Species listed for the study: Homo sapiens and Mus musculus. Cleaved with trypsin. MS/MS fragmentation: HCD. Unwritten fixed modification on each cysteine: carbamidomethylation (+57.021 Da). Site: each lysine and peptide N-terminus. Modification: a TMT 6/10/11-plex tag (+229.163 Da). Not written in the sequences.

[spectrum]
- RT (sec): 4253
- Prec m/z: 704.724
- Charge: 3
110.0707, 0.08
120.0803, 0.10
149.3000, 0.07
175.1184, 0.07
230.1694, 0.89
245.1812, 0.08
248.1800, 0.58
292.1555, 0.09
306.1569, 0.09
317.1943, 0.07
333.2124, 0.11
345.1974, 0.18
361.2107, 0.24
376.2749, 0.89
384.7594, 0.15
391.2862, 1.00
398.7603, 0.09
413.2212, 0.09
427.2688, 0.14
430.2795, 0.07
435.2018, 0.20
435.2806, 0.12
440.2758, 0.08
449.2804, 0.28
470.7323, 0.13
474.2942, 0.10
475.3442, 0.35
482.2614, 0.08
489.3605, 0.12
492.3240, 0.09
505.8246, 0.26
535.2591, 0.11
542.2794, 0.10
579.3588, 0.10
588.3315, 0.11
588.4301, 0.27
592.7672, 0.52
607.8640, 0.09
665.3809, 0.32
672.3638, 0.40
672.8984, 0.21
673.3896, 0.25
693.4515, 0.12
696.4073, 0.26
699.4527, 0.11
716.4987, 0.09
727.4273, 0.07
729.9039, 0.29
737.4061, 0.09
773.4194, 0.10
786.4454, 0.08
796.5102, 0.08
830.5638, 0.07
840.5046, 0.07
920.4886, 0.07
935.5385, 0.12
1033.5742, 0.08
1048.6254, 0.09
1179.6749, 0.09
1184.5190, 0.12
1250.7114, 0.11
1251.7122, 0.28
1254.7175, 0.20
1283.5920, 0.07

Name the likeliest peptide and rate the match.
DHTLEDEDVIQIVK
Confidence: 0.99
Other candidates: nothing close

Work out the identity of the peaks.
- H immonium, 110.0707
- cleaved tag, 230.1694
- b3++, 292.1555
- b1+, 345.1974
- y1+, 376.2749
- b5++, 413.2212
- b6++, 470.7323
- y2+, 475.3442
- b2+, 482.2614
- b7++, 535.2591
- y3+, 588.4301
- b8++, 592.7672
- y4-NH3+, 699.4527
- y4+, 716.4987
- b8+, 1184.5190
- b9+, 1283.5920